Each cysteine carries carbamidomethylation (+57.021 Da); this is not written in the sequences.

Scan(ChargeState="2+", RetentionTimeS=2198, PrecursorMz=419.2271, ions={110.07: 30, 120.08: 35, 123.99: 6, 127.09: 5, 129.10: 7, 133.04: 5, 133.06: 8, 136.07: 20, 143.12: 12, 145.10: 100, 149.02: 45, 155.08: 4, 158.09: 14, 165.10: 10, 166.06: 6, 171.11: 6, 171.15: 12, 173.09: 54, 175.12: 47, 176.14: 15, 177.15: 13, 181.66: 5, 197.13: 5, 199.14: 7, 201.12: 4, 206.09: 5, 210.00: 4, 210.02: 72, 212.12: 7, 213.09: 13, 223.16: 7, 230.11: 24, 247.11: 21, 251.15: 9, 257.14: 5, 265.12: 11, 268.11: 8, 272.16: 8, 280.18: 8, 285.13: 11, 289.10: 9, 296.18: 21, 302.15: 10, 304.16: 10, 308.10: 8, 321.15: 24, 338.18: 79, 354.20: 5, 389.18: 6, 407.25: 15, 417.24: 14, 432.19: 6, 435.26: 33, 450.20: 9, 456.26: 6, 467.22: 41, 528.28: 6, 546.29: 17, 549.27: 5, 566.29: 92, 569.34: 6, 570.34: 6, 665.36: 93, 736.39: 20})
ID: TAVVEYR
ID confidence: 0.99
Next best: none in contention
Chemical formula: C37H60N10O12; Theoretical neutral mass: 836.4392 Da; Explained intensity: 52%; Bond coverage: 6 of 6; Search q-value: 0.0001; From protein: Mycolipanoate synthase (msl3, A0A089QRB9); Residues: 1391-1397; Residues the ladder does not order: none
Peak identities: 175.12 -> y1+ | 338.18 -> y2+ | 467.22 -> y3+ | 566.29 -> y4+ | 665.36 -> y5+ | 736.39 -> y6+ | 173.09 -> b2+ | 158.09 -> y1-NH3+ | 321.15 -> y2-NH3+ | 450.20 -> y3-NH3+ | 549.27 -> y4-NH3+ | 155.08 -> b2-H2O+ | 145.10 -> a2+ | 143.12 -> AV-CO internal | 171.11 -> AV internal | 171.15 -> VV-CO internal | 199.14 -> VV internal | 136.07 -> imm Y

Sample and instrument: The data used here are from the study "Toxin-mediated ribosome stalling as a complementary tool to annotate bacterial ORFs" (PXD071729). Sample organism: Mycobacterium tuberculosis H37Rv. Protein digestion was performed with trypsin. Data acquired on Orbitrap Eclipse.